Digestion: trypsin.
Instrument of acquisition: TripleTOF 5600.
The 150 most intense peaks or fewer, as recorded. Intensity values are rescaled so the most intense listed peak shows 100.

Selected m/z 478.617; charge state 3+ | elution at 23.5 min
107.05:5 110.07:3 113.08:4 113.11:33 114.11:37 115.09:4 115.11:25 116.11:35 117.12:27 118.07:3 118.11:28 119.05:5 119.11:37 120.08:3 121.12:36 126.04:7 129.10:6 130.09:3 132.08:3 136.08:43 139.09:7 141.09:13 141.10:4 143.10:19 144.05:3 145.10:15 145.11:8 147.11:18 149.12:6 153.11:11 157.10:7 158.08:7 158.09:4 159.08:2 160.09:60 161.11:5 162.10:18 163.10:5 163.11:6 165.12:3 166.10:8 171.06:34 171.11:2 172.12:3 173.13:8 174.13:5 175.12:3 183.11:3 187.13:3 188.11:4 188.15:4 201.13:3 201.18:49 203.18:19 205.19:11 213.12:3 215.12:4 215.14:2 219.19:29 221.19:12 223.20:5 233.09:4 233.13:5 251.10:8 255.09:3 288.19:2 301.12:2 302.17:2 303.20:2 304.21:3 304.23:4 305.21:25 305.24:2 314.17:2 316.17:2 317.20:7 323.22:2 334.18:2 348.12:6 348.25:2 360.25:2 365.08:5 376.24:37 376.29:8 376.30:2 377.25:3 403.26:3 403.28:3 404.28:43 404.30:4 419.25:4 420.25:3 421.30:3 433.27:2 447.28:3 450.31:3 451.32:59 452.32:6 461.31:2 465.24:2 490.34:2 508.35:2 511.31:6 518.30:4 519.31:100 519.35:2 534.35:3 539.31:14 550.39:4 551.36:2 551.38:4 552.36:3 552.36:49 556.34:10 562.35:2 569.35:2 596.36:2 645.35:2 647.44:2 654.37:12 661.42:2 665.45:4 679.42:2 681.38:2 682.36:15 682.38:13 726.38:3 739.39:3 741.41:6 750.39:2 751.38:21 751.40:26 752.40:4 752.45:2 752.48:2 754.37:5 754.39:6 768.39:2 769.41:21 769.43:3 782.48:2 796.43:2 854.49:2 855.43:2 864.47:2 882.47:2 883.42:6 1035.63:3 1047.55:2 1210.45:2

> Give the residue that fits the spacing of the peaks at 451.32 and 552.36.
Gap 101.04: threonine (T), residue mass 101.05.

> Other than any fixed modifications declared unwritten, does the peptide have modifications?
Yes. On the peptide: an iTRAQ 8-plex tag on the N-terminus and an iTRAQ 8-plex tag on K7.

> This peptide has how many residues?
7 amino acid residues.

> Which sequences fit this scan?
1) (itraq8)-VDYSITK(itraq8): 0.99

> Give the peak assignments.
m/z 451.32: y1
m/z 552.36: y2
m/z 665.45: y3
m/z 752.48: y4
m/z 404.28: b1
m/z 519.31: b2
m/z 682.38: b3
m/z 769.41: b4
m/z 882.47: b5
m/z 534.35: y2-H2O
m/z 647.44: y3-H2O
m/z 751.40: b4-H2O
m/z 864.47: b5-H2O
m/z 376.29: a1
m/z 654.37: a3
m/z 741.41: a4
m/z 854.49: a5
m/z 136.08: Imm-Y
m/z 305.21: tag ion
m/z 113.11: tag reporter
m/z 114.11: tag reporter
m/z 115.11: tag reporter
m/z 116.11: tag reporter
m/z 117.12: tag reporter
m/z 118.11: tag reporter
m/z 119.11: tag reporter
m/z 121.12: tag reporter
m/z 452.32: y1 iso1
m/z 752.40: b4-H2O iso1

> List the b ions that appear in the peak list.
b1, b2, b3, b4 and b5.